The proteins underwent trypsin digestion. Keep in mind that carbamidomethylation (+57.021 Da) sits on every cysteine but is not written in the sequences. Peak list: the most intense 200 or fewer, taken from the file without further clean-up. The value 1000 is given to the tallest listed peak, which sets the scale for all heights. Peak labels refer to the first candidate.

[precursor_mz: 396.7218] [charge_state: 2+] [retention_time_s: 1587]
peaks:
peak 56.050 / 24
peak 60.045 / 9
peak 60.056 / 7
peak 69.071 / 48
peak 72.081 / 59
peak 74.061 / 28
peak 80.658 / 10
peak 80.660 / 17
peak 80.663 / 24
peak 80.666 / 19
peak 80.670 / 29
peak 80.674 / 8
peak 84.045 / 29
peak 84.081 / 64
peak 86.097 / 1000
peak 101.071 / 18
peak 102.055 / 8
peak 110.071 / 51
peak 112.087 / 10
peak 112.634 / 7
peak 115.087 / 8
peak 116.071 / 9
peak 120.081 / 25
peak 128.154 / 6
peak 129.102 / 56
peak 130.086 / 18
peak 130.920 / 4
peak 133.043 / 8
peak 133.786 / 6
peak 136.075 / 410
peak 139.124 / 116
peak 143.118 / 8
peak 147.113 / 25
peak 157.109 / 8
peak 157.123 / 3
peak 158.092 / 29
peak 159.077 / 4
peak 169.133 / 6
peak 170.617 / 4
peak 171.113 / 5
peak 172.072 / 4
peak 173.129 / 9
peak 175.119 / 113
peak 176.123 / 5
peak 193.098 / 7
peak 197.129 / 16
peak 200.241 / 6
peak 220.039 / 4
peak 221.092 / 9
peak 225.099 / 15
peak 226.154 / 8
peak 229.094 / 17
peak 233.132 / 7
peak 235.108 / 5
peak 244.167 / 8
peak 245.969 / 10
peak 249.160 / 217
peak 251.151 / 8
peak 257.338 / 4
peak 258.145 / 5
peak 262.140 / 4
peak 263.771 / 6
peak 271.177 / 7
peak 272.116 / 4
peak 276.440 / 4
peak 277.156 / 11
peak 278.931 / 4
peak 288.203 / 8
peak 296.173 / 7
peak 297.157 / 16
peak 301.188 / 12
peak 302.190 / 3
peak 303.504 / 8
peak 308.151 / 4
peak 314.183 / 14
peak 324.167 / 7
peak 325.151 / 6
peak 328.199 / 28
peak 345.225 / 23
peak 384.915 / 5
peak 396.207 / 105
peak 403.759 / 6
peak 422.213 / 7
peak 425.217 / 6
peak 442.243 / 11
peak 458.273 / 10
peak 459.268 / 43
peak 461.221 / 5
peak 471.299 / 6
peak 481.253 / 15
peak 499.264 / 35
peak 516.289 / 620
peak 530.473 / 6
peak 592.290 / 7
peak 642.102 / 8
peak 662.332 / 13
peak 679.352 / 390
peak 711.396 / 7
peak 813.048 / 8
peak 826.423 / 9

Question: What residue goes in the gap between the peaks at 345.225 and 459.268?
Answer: The match is asparagine (N): gap 114.043, residue mass 114.043.

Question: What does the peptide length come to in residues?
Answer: Peptide length = 7 residues.

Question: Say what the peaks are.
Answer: 86.097 L/I immonium, 112.087 R-NH3 immonium, 136.075 Y immonium, 143.118 int GL-CO, 157.109 y1-H2O, 158.092 y1-NH3, 171.113 int GL, 172.072 int GN, 175.119 y1, 176.123 y1+i, 193.098 int YG-CO, 221.092 int YG, 229.094 int GNG, 249.160 a2, 271.177 y2-NH3, 277.156 b2, 288.203 y2, 328.199 y3-NH3, 345.225 y3, 442.243 y4-NH3, 459.268 y4, 499.264 y5-NH3, 516.289 y5, 662.332 y6-NH3, 679.352 y6

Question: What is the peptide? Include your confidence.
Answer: IYGNGLR, firm, 99%

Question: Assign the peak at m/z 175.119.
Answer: At m/z 175.119 the ion is y1, which denotes the last residue (R), charge 1+.